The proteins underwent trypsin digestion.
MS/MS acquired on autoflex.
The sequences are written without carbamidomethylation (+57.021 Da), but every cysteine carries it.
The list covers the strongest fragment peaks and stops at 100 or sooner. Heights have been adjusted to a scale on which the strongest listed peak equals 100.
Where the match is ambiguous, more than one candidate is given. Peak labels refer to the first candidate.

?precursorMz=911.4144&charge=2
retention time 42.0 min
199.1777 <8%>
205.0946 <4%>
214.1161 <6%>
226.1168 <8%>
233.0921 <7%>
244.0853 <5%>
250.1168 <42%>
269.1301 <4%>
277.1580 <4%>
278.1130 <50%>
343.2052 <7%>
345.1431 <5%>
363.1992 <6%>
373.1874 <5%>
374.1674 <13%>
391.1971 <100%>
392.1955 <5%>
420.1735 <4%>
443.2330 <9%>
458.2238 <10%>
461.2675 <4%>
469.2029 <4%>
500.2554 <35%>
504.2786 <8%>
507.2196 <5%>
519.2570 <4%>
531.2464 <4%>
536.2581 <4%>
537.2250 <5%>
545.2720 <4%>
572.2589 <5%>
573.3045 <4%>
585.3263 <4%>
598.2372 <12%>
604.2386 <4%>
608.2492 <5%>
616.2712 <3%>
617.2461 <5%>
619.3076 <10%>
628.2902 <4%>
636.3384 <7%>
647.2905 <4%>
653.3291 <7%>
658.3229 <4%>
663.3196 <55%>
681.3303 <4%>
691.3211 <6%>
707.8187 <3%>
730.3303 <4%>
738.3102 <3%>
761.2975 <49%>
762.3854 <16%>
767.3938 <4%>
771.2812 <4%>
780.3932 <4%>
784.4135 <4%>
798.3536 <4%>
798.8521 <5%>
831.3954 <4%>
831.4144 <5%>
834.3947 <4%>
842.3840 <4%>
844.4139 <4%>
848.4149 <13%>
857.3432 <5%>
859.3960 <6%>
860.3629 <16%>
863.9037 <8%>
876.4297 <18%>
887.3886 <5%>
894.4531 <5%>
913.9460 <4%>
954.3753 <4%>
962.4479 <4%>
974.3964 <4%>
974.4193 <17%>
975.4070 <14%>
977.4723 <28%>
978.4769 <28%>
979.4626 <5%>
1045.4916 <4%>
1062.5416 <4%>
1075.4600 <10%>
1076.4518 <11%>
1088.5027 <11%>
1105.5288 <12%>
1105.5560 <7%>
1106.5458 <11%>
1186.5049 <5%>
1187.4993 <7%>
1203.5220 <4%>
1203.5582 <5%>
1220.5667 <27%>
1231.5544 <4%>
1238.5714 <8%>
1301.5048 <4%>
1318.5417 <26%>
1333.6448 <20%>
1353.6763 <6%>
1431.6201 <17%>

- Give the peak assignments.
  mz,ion
598.24,y5
761.30,y6
860.36,y7
974.42,y8
1075.46,y9
1203.52,y10
1318.54,y11
1431.62,y12
278.11,b2
391.20,b3
504.28,b4
619.31,b5
848.41,b7
962.45,b8
443.23,y4-H3PO4
500.26,y5-H3PO4
663.32,y6-H3PO4
762.39,y7-H3PO4
876.43,y8-H3PO4
977.47,y9-H3PO4
1105.53,y10-H3PO4
1186.50,y10-NH3
1220.57,y11-H3PO4
1301.50,y11-NH3
1333.64,y12-H3PO4
373.19,b3-H2O
374.17,b3-NH3
730.33,b6-NH3
831.40,b7-NH3
250.12,a2
363.20,a3
345.14,int DQT
458.22,int LDQT
978.48,y9-H3PO4 iso1

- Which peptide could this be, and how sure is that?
  NYILDQTNVYGS[Phospho]AQR, near certain, 99%

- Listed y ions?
  y5, y6, y7, y8, y9, y10, y11 and y12.

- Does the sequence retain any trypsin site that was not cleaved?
  No site was missed.

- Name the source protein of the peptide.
  Heterogeneous nuclear ribonucleoprotein U-like protein 1 (HNRNPUL1, Q9BUJ2), residues 501 to 515.